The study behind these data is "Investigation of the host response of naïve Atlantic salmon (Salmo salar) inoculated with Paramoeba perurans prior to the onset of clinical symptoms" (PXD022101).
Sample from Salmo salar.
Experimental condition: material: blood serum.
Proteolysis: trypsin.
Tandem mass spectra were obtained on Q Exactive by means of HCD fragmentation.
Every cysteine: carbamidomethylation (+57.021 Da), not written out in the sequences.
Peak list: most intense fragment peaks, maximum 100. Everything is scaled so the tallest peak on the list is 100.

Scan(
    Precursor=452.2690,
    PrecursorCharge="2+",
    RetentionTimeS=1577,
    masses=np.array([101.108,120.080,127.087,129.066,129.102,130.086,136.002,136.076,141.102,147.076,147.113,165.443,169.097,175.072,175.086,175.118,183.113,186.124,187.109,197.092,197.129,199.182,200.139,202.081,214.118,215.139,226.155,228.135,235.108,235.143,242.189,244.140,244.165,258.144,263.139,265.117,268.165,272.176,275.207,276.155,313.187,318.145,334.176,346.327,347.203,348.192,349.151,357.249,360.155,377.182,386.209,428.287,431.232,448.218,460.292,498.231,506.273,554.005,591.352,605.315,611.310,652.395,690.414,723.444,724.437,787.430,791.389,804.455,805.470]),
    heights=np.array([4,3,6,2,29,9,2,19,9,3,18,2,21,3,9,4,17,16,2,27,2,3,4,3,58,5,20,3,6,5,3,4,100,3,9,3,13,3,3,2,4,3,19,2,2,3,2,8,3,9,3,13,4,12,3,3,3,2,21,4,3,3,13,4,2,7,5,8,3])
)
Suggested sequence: VNVYALPK, 99%
Modified residues: none | Chemical formula: C43H70N10O11 | Mass error: +1.0 ppm | Backbone bonds with an ion: 7 of 7 | Protein: Vascular cell adhesion protein 1 isoform X1 (LOC106598299, A0A1S3QXK6) | Protein positions: 137-144 | Protein's organism: Salmo salar | Precursor neutral mass: 902.523 Da | Order not shown by the fragments: none
Assignments:
* 101.108 = Imm-K
* 129.102 = y1-H2O
* 130.086 = y1-NH3
* 136.076 = Imm-Y
* 147.113 = y1
* 186.124 = a2
* 197.092 = b2-NH3
* 214.118 = b2
* 226.155 = y2-H2O
* 235.108 = int. YA
* 235.143 = int. VY-CO
* 244.165 = y2
* 263.139 = int. VY
* 313.187 = b3
* 334.176 = int. VYA
* 348.192 = int. YAL
* 357.249 = y3
* 377.182 = int. NVY
* 428.287 = y4
* 448.218 = int. NVYA
* 591.352 = y5
* 690.414 = y6
* 787.430 = y7-NH3
* 804.455 = y7